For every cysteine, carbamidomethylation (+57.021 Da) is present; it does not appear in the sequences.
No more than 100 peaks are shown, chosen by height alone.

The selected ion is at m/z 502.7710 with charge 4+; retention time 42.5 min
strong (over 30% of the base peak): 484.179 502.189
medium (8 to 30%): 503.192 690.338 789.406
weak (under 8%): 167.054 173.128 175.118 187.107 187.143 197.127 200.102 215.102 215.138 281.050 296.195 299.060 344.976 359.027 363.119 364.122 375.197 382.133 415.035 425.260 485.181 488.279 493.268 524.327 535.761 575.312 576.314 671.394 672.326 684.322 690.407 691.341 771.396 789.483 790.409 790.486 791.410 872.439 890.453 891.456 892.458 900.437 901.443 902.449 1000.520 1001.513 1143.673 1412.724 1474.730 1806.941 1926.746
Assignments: 175.118 (y1 +R) | 425.260 (y3 +IH) | 524.327 (y4 +V) | 671.394 (y5 +F) | 901.443 (y7 +DD) | 1000.520 (y8 +V) | 200.102 (b2 +AQ) | 902.449 (y7 iso1)
Peptide: AQALKPDGNLVDDFVIHR [90%]
Mods: none
Molecular formula: C89H142N26O27
Precursor mass error: +0.6 ppm
Intensity explained: 4%
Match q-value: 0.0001
Precursor neutral mass: 2007.055 Da

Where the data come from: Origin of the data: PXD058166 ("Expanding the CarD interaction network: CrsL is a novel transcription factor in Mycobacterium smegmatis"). In terms of species, the sample is from Mycolicibacterium smegmatis. The digesting enzyme was trypsin. The instrument in this experiment was Orbitrap Fusion Lumos; ions were fragmented by HCD.